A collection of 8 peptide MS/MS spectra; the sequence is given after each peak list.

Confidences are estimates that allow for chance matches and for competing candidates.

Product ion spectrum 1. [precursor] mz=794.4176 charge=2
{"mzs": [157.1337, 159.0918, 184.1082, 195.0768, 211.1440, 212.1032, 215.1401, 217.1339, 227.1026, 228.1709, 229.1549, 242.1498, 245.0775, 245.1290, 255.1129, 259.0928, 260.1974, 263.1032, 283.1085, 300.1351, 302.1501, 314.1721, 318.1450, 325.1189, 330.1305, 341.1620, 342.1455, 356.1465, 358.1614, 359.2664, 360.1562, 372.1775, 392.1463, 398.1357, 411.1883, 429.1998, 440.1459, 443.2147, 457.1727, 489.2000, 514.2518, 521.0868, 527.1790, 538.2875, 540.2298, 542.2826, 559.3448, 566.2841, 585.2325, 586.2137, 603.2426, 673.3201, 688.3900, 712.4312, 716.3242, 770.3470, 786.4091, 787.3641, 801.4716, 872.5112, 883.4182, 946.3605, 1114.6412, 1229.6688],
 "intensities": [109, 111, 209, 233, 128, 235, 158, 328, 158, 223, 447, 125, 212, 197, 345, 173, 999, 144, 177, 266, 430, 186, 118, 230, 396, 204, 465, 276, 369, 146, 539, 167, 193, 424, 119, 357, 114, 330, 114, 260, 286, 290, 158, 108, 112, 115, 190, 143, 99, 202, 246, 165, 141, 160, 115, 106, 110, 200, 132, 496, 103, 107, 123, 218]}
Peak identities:
y2: 260.1974
y3: 359.2664
y5: 559.3448
y6: 688.3900
y7: 801.4716
y8: 872.5112
y10: 1114.6412
y11: 1229.6688
b2: 212.1032
b5: 603.2426
b6: 716.3242
b7: 787.3641
b2-NH3: 195.0768
b3-H2O: 341.1620
b3-NH3: 342.1455
b4-NH3: 457.1727
b5-H2O: 585.2325
b5-NH3: 586.2137
b8-NH3: 883.4182
a2: 184.1082
int. EIA: 314.1721
int. EEA: 330.1305
int. DEI: 358.1614
int. PFD: 360.1562
int. LEE: 372.1775
int. FDE: 392.1463
int. DEIA: 429.1998
int. ALEE: 443.2147
int. PFDE: 489.2000
int. PFDEIA: 673.3201
Suggested sequence: NPFDEIALEEAVKL
Certainty: near certain

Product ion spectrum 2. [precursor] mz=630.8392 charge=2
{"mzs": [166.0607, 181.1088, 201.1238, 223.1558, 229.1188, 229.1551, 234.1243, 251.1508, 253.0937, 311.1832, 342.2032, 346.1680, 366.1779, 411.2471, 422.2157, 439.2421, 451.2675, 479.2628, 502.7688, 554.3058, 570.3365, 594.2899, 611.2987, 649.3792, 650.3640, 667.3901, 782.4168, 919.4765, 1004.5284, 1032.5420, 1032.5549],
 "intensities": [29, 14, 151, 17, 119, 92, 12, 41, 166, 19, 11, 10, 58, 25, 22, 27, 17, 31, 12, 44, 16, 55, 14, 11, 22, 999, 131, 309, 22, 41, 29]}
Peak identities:
y2: 229.1551
y6: 570.3365
y7: 667.3901
y8: 782.4168
y9: 919.4765
y10: 1032.5549
b2: 229.1188
b3: 342.2032
b4: 479.2628
b5: 594.2899
y7-NH3: 650.3640
a2: 201.1238
a4: 451.2675
int. IH-CO: 223.1558
int. IH: 251.1508
int. HD: 253.0937
int. PGR: 311.1832
int. IHD: 366.1779
int. PGRGA: 439.2421
Suggested sequence: DIIHDPGRGAPL
Certainty: near certain

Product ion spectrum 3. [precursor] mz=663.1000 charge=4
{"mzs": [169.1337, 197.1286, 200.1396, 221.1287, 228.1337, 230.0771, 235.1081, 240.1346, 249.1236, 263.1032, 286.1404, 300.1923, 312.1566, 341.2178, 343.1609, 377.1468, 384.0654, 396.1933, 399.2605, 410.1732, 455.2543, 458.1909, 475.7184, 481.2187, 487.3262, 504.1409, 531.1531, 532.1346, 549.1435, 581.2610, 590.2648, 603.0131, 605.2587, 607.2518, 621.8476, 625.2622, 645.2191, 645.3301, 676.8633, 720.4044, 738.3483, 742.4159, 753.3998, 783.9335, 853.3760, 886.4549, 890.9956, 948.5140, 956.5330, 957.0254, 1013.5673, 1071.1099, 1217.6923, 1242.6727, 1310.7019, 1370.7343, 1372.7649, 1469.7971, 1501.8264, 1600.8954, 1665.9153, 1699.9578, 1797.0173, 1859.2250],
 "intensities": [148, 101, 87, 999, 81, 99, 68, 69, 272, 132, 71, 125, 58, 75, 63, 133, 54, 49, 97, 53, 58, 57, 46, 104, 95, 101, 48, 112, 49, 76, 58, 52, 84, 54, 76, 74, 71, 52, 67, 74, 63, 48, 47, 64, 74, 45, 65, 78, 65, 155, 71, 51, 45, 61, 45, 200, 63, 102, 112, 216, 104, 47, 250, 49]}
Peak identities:
y4: 487.3262
y13: 1501.8264
y14: 1600.8954
y15: 1699.9578
y16: 1797.0173
y17++: 956.5330
b2: 249.1236
b3: 396.1933
b5: 625.2622
b6: 738.3483
b7: 853.3760
y3-H2O: 341.2178
y13-H2O++: 742.4159
b5-H2O: 607.2518
a2: 221.1287
int. VEG: 286.1404
int. DPV: 312.1566
int. DNI: 343.1609
int. FDN: 377.1468
int. FFD: 410.1732
int. DNID: 458.1909
Suggested sequence: TFFDNIDPVVEGVEKQESKKQVL
Certainty: very likely

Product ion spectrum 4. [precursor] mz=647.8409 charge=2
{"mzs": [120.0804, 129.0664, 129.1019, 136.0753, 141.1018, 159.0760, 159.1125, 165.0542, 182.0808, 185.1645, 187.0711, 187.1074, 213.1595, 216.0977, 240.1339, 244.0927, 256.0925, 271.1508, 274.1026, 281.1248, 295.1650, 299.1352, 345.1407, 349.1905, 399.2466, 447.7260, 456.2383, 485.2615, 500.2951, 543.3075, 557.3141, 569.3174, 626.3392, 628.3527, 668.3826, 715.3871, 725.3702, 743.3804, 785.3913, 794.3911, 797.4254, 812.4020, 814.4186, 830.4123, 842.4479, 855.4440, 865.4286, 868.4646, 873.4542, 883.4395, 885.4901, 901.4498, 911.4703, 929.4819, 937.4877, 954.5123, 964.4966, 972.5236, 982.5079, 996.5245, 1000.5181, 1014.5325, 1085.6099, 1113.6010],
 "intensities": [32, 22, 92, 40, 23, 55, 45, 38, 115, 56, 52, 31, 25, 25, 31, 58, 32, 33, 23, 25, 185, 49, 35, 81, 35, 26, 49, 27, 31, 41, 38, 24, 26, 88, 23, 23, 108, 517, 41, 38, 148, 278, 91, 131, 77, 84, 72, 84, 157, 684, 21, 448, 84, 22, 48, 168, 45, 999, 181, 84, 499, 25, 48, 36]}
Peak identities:
y1: 182.0808
y2: 295.1650
b2: 271.1508
b3: 399.2466
b4: 500.2951
b5: 557.3141
b6: 628.3527
b7: 743.3804
b8: 814.4186
b9: 901.4498
b10: 1000.5181
b11: 1113.6010
b7-H2O: 725.3702
b9-H2O: 883.4395
b10-H2O: 982.5079
a7: 715.3871
a9: 873.4542
a10: 972.5236
a11: 1085.6099
int. GA: 129.0664
int. TG: 159.0760
int. SV-CO: 159.1125
int. VI-CO: 185.1645
int. AD: 187.0711
int. SV: 187.1074
int. VI: 213.1595
int. GAD: 244.0927
int. DAS-H2O: 256.0925
int. DAS: 274.1026
int. TGAD: 345.1407
immonium Y: 136.0753
Suggested sequence: RNKTGADASVIY
Certainty: near certain

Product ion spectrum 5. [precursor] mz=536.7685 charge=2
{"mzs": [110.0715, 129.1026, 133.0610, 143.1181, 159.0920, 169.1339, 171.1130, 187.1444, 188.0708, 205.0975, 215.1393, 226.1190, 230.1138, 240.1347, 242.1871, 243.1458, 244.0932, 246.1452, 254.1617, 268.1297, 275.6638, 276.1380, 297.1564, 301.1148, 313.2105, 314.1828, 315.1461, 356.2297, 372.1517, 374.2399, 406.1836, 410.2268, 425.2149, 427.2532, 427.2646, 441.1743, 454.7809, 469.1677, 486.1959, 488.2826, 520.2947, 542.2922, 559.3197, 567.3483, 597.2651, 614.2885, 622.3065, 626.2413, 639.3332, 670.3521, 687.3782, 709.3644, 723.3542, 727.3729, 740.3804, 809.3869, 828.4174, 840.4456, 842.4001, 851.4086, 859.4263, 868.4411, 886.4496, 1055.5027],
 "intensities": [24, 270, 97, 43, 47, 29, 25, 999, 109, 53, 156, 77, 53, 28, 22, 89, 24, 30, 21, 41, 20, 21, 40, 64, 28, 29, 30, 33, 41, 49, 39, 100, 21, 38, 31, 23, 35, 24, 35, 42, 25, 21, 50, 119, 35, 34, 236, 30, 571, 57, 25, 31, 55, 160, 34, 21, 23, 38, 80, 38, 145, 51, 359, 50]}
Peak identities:
y1: 205.0975
b2: 313.2105
b3: 427.2532
b5: 639.3332
b6: 740.3804
b7: 868.4411
y2-H2O: 315.1461
b3-NH3: 410.2268
b5-NH3: 622.3065
b6-NH3: 723.3542
b7-NH3: 851.4086
a7: 840.4456
immonium W: 159.0920
Suggested sequence: RRNPDTQW
Certainty: near certain

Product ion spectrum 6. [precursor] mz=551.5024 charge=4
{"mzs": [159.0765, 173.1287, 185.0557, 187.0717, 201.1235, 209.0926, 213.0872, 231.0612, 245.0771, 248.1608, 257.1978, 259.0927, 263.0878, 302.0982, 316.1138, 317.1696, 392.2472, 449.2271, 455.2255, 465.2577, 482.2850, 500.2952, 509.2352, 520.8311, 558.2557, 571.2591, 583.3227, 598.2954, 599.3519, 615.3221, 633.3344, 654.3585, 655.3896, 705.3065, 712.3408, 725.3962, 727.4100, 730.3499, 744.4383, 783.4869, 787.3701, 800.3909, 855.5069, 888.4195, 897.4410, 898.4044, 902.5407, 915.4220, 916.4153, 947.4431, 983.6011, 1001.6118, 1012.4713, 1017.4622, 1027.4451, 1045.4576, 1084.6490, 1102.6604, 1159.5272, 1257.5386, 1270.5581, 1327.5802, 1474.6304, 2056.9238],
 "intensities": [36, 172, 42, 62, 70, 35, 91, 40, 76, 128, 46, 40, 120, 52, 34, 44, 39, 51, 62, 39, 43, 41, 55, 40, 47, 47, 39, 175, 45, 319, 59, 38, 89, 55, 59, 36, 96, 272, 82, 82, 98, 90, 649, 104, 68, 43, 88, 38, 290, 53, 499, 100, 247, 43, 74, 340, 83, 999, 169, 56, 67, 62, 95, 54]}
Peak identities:
y2: 263.0878
y7: 705.3065
y9: 947.4431
y11: 1159.5272
y14: 1474.6304
b5: 500.2952
b6: 615.3221
b9: 915.4220
y2-H2O: 245.0771
y12-H2O: 1270.5581
b5-H2O: 482.2850
b6-NH3: 598.2954
b7-NH3: 712.3408
b9-NH3: 898.4044
b10-NH3: 1027.4451
int. GEE: 316.1138
int. PDNK: 455.2255
int. PDNKK: 583.3227
int. PDNKKA: 654.3585
Suggested sequence: KRGASDNGEEPDNKKAAGDDE
Certainty: very likely

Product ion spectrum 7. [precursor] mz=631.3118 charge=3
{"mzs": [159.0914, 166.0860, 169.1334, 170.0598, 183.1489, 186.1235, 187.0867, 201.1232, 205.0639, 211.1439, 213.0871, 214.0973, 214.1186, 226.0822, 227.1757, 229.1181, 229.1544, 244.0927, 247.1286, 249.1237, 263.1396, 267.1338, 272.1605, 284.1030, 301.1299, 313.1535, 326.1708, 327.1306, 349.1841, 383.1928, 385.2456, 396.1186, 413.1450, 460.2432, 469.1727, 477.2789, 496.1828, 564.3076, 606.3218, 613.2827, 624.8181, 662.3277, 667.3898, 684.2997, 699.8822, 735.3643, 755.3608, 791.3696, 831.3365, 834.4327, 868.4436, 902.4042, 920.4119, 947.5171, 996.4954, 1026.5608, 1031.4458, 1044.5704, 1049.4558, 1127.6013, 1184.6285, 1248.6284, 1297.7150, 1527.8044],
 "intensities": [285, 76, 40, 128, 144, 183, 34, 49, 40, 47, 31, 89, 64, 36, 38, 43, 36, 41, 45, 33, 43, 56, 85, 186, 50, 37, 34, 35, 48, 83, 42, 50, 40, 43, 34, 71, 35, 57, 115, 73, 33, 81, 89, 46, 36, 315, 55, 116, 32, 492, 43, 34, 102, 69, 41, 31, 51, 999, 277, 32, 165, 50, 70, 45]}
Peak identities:
y3: 349.1841
y4: 477.2789
y5: 606.3218
y6: 735.3643
y7: 834.4327
y8: 947.5171
y9: 1044.5704
y11: 1248.6284
y11++: 624.8181
b2: 301.1299
y9-H2O: 1026.5608
y10-CH4SO: 1127.6013
y11-CH4SO: 1184.6285
y12-CH4SO: 1297.7150
y14-CH4SO: 1527.8044
b2-NH3: 284.1030
b3-NH3: 413.1450
b6-NH3: 684.2997
b7-NH3: 831.3365
int. PI-CO: 183.1489
int. VE-CO: 201.1232
int. GM[+15.9949]: 205.0639
int. PI: 211.1439
int. NE-H2O: 226.0822
int. VE: 229.1181
int. NE: 244.0927
int. TLG: 272.1605
immonium W: 159.0914
Suggested sequence: WNETLGM[+15.9949]PIVEEKSSR
Certainty: near certain

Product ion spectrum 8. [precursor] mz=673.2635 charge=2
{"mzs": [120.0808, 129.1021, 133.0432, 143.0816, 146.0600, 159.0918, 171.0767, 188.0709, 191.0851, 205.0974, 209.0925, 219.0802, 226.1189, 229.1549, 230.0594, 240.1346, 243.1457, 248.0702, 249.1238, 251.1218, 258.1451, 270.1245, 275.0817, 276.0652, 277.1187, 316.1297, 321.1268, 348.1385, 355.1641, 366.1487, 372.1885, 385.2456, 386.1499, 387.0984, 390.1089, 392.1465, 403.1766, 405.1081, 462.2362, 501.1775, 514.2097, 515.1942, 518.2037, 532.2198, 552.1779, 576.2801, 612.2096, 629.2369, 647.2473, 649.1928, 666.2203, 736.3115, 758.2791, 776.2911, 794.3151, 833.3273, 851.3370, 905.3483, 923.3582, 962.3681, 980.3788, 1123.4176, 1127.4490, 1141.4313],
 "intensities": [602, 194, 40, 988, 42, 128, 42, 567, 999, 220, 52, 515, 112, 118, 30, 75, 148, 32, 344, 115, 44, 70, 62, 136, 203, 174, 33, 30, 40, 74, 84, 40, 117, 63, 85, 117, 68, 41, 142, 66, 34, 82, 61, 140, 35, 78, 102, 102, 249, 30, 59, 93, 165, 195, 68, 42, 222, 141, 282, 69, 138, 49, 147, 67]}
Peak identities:
y1: 205.0974
y3: 462.2362
y4: 576.2801
y5: 736.3115
y6: 851.3370
y7: 980.3788
y8: 1127.4490
b2: 219.0802
b3: 366.1487
b9: 1141.4313
y2-H2O: 316.1297
y6-H2O: 833.3273
y7-H2O: 962.3681
b3-H2O: 348.1385
b9-H2O: 1123.4176
a2: 191.0851
int. NKE: 372.1885
int. EDC[+57.0215]-H2O: 387.0984
int. DC[+57.0215]N: 390.1089
int. FED: 392.1465
int. C[+57.0215]NK: 403.1766
int. EDC[+57.0215]: 405.1081
int. DC[+57.0215]NK: 518.2037
int. C[+57.0215]NKE: 532.2198
int. FEDC[+57.0215]: 552.1779
immonium F: 120.0808
immonium C(cam): 133.0432
immonium W: 159.0918
Suggested sequence: SMFEDC[+57.0215]NKEW
Certainty: near certain

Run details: Organism of origin: Caenorhabditis elegans. Proteins were proteolysed with chymotrypsin.